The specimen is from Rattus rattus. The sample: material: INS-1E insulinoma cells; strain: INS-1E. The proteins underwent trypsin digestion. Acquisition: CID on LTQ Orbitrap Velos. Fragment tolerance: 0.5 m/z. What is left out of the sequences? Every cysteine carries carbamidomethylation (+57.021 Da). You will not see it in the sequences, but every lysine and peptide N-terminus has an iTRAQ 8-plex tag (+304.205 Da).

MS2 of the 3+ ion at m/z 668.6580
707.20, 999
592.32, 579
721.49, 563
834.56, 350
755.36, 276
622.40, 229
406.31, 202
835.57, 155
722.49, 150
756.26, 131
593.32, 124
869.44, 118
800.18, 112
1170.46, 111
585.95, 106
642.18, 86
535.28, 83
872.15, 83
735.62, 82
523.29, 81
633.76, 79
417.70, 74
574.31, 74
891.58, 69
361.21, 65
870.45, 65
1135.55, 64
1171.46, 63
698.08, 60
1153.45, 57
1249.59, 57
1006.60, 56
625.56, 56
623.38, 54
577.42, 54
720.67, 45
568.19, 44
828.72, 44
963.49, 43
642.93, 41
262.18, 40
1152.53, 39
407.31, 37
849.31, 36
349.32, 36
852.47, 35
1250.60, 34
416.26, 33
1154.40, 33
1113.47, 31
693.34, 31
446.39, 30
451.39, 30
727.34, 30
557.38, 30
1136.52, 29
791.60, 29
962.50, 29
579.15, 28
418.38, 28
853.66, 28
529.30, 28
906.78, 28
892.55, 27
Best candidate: W[Dioxidation]VVIGDENYGEGSSR (90%)
Modified residues: dioxidation on W1
Calculated mass: 2002.9539 Da
Mass error: -0.9 ppm
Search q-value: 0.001
Measured neutral mass: 2002.952 Da
Stretches of unproven order: S14-R15
Marked peaks:
262.18,y2
349.32,y3
406.31,y4
535.28,y5
592.32,y6
755.36,y7
869.44,y8
1113.47,y10
557.38,y10^2
1170.46,y11
585.95,y11^2
642.18,y12^2
523.29,b1
622.40,b2
721.49,b3
834.56,b4
891.58,b5
1006.60,b6
1135.55,b7
1249.59,b8
625.56,b8^2
707.20,b9^2
735.62,b10^2
800.18,b11^2
872.15,b13^2
574.31,y6-H2O
1152.53,y11-H2O
1153.45,y11-NH3
407.31,y4 13C
593.32,y6 13C
623.38,b2 13C
722.49,b3 13C
756.26,y7 13C
835.57,b4 13C
870.45,y8 13C
892.55,b5 13C
1136.52,b7 13C
1154.40,y11-NH3 13C
1171.46,y11 13C
1250.60,b8 13C